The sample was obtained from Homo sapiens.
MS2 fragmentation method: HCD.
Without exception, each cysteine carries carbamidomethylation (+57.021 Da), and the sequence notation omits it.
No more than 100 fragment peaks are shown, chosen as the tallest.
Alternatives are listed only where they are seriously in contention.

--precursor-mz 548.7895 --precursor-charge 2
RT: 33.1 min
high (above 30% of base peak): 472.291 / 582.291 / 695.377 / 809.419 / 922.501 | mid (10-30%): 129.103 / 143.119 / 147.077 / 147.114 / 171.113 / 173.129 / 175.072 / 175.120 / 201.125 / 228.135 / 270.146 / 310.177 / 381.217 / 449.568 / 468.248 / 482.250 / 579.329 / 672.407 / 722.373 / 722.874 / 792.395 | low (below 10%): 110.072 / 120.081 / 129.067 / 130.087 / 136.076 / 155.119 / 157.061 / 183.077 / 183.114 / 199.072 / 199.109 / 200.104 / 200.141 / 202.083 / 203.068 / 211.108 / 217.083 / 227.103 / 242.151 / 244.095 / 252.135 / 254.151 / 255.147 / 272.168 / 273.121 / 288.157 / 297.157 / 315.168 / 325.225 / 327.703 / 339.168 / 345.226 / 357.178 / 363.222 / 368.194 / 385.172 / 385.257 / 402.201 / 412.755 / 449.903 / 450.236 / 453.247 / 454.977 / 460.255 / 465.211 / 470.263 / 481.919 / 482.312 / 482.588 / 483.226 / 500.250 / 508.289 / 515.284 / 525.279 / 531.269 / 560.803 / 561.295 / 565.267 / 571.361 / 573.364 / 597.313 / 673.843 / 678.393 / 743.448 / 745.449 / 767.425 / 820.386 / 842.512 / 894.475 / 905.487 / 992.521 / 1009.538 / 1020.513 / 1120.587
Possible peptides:
* SSLNLNSAYK 0.99
Chemical formula: C47H77N13O17 | Error: +7.7 ppm | Share of listed intensity explained: 56% | Protein: Nocturnin (NOCT, Q9UK39) | Residues: 340-349 | Species: Homo sapiens | Precursor neutral mass: 1095.564 Da | Stretches of unproven order: none
Ion assignments: {"147.114": "y1+", "310.177": "y2+", "381.217": "y3+", "468.248": "y4+", "582.291": "y5+", "695.377": "y6+", "809.419": "y7+", "922.501": "y8+", "1009.538": "y9+", "175.072": "b2+", "288.157": "b3+", "402.201": "b4+", "515.284": "b5+", "129.103": "y1-H2O+", "130.087": "y1-NH3+", "450.236": "y4-H2O+", "565.267": "y5-NH3+", "792.395": "y7-NH3+", "453.247": "y8-NH3++", "157.061": "b2-H2O+", "270.146": "b3-H2O+", "385.172": "b4-NH3+", "147.077": "a2+", "173.129": "int(SL-CO)", "183.114": "int(SL-H2O)", "200.141": "int(LN-CO)", "201.125": "int(SL)", "202.083": "int(NS)", "228.135": "int(LN)", "273.121": "int(NSA)", "297.157": "int(SLN-H2O)", "315.168": "int(SLN)", "136.076": "immonium Y"}